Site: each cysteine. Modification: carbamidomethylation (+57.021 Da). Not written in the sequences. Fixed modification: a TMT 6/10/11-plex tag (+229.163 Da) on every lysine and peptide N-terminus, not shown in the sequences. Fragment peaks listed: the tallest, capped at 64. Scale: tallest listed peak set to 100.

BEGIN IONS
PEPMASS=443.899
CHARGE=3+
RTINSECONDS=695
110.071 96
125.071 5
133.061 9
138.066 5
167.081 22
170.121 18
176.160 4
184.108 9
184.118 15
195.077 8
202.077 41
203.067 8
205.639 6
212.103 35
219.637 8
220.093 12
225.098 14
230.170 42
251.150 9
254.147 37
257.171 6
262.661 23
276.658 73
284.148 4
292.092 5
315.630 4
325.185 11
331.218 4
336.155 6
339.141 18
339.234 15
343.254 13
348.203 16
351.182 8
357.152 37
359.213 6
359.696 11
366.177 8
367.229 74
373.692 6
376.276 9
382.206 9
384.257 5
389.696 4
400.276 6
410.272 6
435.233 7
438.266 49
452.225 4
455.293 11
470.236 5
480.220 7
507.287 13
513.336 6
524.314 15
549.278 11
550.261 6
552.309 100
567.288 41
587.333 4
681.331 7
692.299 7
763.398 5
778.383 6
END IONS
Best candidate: HANPNPLHSN, 99%
Formula: C54[13C]4H89N18[15N]O17
Specificity: one end was not made by the enzyme
Peak assignments:
ion	m/z
b3	552.31
imm(H)	110.07
b1	367.23
b3++	276.66
b2	438.27
cleaved tag	230.17
y5	567.29
y3	357.15
int. NP	212.10
y3-H2O	339.14
int. PLH	348.20
b1++	184.12
a1	339.23
a3	524.31
int. HS	225.10
y2	220.09
y5-H2O	549.28
b4++	325.19
int. NP-CO	184.11
int. LH	251.15
b5++	382.21
y1	133.06
b2++	219.64
y2-NH3	203.07
y6	681.33
int. PLHS	435.23
a2	410.27
y5-NH3	550.26
y7	778.38
b5-NH3++	373.69
b5	763.40
y4	470.24
y7++	389.70
y5++	284.15
y4-H2O	452.23

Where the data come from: Sample origin: Chryseobacterium sp. P567. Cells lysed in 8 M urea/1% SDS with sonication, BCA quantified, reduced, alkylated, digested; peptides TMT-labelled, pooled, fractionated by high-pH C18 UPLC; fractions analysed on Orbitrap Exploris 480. Experimental condition: strain: WX1; material: cells; time: 24 h; medium: doxycycline degradation medium. Proteolysis was carried out with trypsin. Acquisition: HCD on Orbitrap Exploris 480.